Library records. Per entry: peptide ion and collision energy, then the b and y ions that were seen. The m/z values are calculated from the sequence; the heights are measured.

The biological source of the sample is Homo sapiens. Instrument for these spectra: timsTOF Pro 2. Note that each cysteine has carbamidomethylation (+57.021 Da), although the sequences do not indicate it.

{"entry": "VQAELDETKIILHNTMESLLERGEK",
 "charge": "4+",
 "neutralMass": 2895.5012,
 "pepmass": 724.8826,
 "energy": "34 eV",
 "data": [[228.134, 67, "b2+"], [299.171, 31, "b3+"], [564.301, 89, "b10++"], [618.321, 82, "y5+"], [620.843, 64, "b11++"], [646.829, 89, "y11++"], [656.325, 45, "b6+"], [703.851, 43, "y12++"], [731.405, 92, "y6+"], [772.380, 65, "y13++"], [828.922, 40, "y14++"], [844.489, 66, "y7+"], [885.464, 61, "y15++"], [886.415, 37, "b8+"], [931.521, 57, "y8+"], [942.006, 63, "y16++"], [983.501, 64, "b17++"], [1027.017, 82, "b18++"], [1178.612, 48, "y20++"], [1191.604, 100, "y10+"], [1235.155, 74, "y21++"], [1299.676, 73, "y22++"]]}

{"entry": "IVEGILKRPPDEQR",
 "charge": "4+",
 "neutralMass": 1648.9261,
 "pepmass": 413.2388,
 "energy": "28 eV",
 "data": [[303.178, 38, "y2+"], [432.220, 62, "y3+"], [513.278, 57, "y8++"], [569.820, 73, "y9++"], [644.300, 44, "y5+"], [654.873, 100, "y11++"], [719.394, 42, "y12++"], [741.353, 27, "y6+"]]}

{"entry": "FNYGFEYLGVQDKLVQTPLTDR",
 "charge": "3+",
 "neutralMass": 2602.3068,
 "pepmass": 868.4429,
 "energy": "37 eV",
 "data": [[262.119, 51, "b2+"], [425.182, 95, "b3+"], [482.203, 45, "b4+"], [521.798, 50, "y9++"], [585.846, 47, "y10++"], [601.330, 84, "y5+"], [629.272, 55, "b5+"], [702.378, 36, "y6+"], [707.388, 76, "y12++"], [756.923, 92, "y13++"], [758.314, 63, "b6+"], [785.433, 82, "y14++"], [830.437, 26, "y7+"], [837.912, 62, "b14++"], [841.975, 64, "y15++"], [887.446, 71, "b15++"], [921.378, 32, "b7+"], [923.507, 100, "y16++"], [929.505, 39, "y8+"], [988.028, 79, "y17++"], [1001.999, 58, "b17++"], [1034.462, 23, "b8+"], [1042.589, 46, "y9+"], [1061.563, 40, "y18++"], [1090.073, 50, "y19++"], [1171.605, 47, "y20++"], [1215.105, 45, "b21++"], [1228.626, 61, "y21++"], [1674.816, 27, "b14+"]]}

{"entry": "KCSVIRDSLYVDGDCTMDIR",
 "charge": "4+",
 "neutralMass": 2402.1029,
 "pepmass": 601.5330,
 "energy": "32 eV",
 "data": [[288.203, 58, "y2+"], [289.133, 47, "b2+"], [398.178, 14, "y6++"], [403.230, 63, "y3+"], [430.226, 58, "b7++"], [473.742, 59, "b8++"], [530.284, 39, "b9++"], [534.270, 75, "y4+"], [591.250, 38, "y10++"], [611.816, 63, "b10++"], [635.318, 39, "y5+"], [661.350, 41, "b11++"], [718.864, 33, "b12++"], [744.419, 23, "b6+"], [747.375, 39, "b13++"], [795.349, 65, "y6+"], [804.888, 100, "b14++"], [830.353, 55, "y14++"], [859.445, 47, "b7+"], [910.376, 13, "y7+"], [946.477, 12, "b8+"], [967.397, 37, "y8+"], [1059.562, 30, "b9+"], [1082.424, 48, "y9+"]]}

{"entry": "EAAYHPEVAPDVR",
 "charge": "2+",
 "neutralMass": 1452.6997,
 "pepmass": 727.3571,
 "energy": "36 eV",
 "data": [[274.187, 91, "y2+"], [435.187, 61, "b4+"], [486.267, 18, "y4+"], [557.304, 55, "y5+"], [572.246, 73, "b5+"], [656.373, 36, "y6+"], [669.299, 35, "b6+"], [785.415, 29, "y7+"], [798.342, 40, "b7+"], [882.468, 100, "y8+"], [897.410, 66, "b8+"], [1019.527, 56, "y9+"], [1180.527, 62, "b11+"], [1182.590, 22, "y10+"]]}